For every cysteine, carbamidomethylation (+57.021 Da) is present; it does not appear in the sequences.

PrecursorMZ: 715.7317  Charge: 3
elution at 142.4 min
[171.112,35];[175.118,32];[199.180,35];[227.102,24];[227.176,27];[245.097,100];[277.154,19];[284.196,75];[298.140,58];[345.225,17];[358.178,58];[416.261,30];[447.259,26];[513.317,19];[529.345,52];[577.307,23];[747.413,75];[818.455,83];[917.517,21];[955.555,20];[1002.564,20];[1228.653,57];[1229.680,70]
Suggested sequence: VAIYLPM(+15.99)IPEAIASMLAVAR, 75%; else VALYLPM(+15.99)IPEAIASMLAVAR, 25%
Neutral mass: 2144.173 Da
Labelled peaks (top candidate): 171.11 -> b2, 175.12 -> y1, 227.10 -> int PE, 245.10 -> int PM(+15.99), 277.15 -> int IY, 284.20 -> b3, 298.14 -> int PEA, 345.23 -> y3, 358.18 -> int LPM(+15.99), 416.26 -> y4, 447.26 -> b4, 529.35 -> y5, 747.41 -> y7, 818.46 -> y8, 917.52 -> b8, 1002.56 -> y10, 1228.65 -> y12

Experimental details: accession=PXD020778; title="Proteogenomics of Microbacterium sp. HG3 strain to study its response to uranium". The material is from Microbacterium sp. The sample: strain: HG3. Digestion was done with trypsin. For these measurements the instrument was Q Exactive HF.